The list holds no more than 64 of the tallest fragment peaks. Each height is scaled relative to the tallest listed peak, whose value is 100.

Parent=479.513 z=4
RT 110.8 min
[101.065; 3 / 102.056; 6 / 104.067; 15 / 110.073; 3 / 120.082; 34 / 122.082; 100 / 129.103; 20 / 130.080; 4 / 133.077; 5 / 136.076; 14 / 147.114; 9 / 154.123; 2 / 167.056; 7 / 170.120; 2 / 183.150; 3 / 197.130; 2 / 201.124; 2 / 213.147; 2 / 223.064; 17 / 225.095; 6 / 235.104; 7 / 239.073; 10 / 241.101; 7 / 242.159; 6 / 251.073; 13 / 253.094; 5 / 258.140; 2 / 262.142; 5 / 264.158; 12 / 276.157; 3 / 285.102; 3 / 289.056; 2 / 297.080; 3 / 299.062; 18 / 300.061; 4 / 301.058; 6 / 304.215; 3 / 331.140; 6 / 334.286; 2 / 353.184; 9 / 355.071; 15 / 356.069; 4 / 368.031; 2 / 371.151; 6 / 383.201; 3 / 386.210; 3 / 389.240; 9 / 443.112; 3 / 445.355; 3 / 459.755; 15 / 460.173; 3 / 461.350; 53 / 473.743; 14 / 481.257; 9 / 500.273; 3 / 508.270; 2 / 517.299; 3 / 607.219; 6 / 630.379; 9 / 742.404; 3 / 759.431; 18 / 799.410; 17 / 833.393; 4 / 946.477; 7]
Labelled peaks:
147.114: y1
276.157: y2
389.240: y3
517.299: y4
630.379: y5
759.431: y6
799.410: b7
946.477: b8
473.743: b8 2+
386.210: b10 3+
129.103: y1-H2O
500.273: y4-NH3
742.404: y6-NH3
102.056: immonium E
110.073: immonium H
120.082: immonium F
Ranked matches:
#1 KHSEFIGFPIELQIEK	0.99
Monoisotopic mass: 1914.0251 Da; Backbone bonds with an ion: 8 of 15; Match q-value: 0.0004; Neutral mass: 1914.023 Da; Residues whose order the peaks leave open: K1-G7, P9-I10

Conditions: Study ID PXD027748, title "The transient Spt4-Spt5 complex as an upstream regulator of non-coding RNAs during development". Sample source (organism): Paramecium tetraurelia. Peptides were produced with trypsin as the protease. The instrument used was Q Exactive.